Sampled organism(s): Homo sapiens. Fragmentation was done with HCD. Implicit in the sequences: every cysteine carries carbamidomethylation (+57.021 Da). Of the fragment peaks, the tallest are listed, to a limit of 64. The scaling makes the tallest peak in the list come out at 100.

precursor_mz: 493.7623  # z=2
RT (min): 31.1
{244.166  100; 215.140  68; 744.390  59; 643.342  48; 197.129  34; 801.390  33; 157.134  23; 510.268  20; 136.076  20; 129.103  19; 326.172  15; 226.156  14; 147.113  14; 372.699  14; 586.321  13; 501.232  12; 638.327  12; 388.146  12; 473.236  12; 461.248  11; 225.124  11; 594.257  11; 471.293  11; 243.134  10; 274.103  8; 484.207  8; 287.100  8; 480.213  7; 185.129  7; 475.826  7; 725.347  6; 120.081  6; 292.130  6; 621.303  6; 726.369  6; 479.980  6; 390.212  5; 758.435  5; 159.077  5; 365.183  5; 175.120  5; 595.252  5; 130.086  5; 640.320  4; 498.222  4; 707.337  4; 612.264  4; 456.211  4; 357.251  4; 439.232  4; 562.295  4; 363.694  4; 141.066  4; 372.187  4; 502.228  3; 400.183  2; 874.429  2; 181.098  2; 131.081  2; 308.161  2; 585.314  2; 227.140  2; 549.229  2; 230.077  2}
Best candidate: ELTGDNIPK (prob. 99%)
Modifications: none; Theoretical neutral mass: 985.5080 Da; Precursor error: +2.0 ppm; Share of listed intensity explained: 60%; Protein match: Neuroendocrine protein 7B2 (SCG5, P05408); Protein positions: 97-105; Taxon: Homo sapiens; Precursor neutral mass: 985.510 Da
Fragment ions: 129.103 is y1-18; 130.086 is y1-17; 131.081 is internal TG-28; 141.066 is internal TG-18; 147.113 is y1; 159.077 is internal TG; 215.140 is a2; 225.124 is b2-18; 226.156 is y2-18; 227.140 is y2-17; 230.077 is internal DN; 243.134 is b2; 244.166 is y2; 274.103 is internal TGD; 287.100 is internal GDN; 326.172 is b3-18; 357.251 is y3; 363.694 is y7-18^2+; 372.699 is y7^2+; 388.146 is internal TGDN; 400.183 is internal GDNI; 471.293 is y4; 498.222 is b5-18; 586.321 is y5; 612.264 is b6-18; 643.342 is y6; 725.347 is b7-18; 744.390 is y7